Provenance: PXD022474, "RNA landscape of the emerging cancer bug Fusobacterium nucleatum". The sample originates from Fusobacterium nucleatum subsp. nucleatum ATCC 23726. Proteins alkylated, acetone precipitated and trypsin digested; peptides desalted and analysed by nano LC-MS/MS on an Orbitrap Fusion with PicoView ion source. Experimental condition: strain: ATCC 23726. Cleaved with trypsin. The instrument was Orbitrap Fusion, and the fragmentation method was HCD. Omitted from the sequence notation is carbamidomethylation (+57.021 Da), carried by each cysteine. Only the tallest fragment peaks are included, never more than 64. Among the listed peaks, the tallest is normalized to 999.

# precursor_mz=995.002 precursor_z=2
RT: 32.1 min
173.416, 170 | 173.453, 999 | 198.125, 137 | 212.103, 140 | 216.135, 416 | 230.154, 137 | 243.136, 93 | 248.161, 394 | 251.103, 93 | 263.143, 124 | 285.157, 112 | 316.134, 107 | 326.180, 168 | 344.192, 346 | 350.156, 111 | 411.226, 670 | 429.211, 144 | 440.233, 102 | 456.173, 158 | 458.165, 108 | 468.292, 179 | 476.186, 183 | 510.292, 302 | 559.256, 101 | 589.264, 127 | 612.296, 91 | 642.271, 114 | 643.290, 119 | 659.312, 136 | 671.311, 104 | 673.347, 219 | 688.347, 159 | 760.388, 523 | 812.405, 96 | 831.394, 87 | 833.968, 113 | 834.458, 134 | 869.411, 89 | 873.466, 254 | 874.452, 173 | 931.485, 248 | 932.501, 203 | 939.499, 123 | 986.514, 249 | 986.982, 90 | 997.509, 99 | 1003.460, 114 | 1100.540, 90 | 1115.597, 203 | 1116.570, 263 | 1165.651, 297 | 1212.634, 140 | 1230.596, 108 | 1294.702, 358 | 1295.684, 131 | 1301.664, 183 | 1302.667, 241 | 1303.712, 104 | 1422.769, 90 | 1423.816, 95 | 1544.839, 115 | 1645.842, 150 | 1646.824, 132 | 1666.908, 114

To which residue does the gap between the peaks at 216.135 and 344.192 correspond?
Gap of 128.057 observed, consistent with residue mass 128.059 for glutamine (Q).

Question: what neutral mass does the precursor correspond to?
The calculation (m/z − 1.00728) × 2 returns 1987.989 Da.

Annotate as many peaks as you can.
| m/z | ion |
|---|---|
| 248.161 | y2 +TK |
| 411.226 | y3 +Y |
| 510.292 | y4 +V |
| 673.347 | y5 +Y |
| 760.388 | y6 +S |
| 873.466 | y7 +I |
| 1115.597 | y9 +EL |
| 1301.664 | y10 +W |
| 1645.842 | y13 +TNE |
| 216.135 | b2 +SK |
| 344.192 | b3 +Q |
| 1003.460 | b8 |
| 230.154 | y2-18 |
| 198.125 | b2-18 |
| 326.180 | b3-18 |
| 671.311 | b6-17 |
| 429.211 | internal WEL |
| 1302.667 | y10+i |

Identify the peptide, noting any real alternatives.
SKQTNEWELISYVYTK, probability 0.99

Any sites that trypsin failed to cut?
1, namely after K2.

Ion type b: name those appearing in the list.
b2, b3 and b8.

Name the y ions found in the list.
y2, y3, y4, y5, y6, y7, y9, y10 and y13.